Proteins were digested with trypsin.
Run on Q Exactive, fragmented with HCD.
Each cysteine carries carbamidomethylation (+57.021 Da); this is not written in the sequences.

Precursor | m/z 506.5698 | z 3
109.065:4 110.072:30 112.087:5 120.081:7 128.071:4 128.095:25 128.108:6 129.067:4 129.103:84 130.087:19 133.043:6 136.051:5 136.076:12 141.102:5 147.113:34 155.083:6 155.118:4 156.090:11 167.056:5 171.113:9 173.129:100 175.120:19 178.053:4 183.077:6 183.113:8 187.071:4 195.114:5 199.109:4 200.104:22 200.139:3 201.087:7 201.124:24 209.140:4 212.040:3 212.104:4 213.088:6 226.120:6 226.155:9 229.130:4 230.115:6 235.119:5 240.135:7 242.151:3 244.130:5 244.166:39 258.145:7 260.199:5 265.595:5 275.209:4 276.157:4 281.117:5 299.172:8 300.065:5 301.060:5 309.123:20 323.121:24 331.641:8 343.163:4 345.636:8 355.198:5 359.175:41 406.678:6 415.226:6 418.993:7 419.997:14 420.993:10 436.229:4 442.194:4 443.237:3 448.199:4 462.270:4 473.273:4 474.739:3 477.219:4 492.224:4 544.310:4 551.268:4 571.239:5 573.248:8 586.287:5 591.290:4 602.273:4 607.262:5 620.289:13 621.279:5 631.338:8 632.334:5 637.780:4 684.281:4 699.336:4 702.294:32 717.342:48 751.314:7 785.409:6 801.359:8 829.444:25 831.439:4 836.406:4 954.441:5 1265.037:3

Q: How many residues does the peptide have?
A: Its length is 13 residues.

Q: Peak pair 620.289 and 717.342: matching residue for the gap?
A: It works out to 97.053, which fits proline (P) (residue mass 97.053).

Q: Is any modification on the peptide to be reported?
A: No, none to report.

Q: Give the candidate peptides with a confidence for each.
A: KEGEEEVPDTQEK, high, 99%

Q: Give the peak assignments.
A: 147.113 is y1 +K | 276.157 is y2 +E | 620.289 is y5 +DTQ | 717.342 is y6 +P | 359.175 is y6++ | 602.273 is y10++ | 258.145 is b2 +KE | 573.248 is b5 +GEE | 702.294 is b6 +E | 801.359 is b7 +V | 129.103 is y1-H2O | 130.087 is y1-NH3 | 244.130 is y4-H2O++ | 699.336 is y6-H2O | 240.135 is b2-H2O | 684.281 is b6-H2O | 442.194 is int PDTQ | 571.239 is int PDTQE

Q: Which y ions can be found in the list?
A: y1, y2, y5, y6 and y10.

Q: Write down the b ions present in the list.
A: b2, b5, b6 and b7.

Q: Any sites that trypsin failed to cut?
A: 1, namely after K1.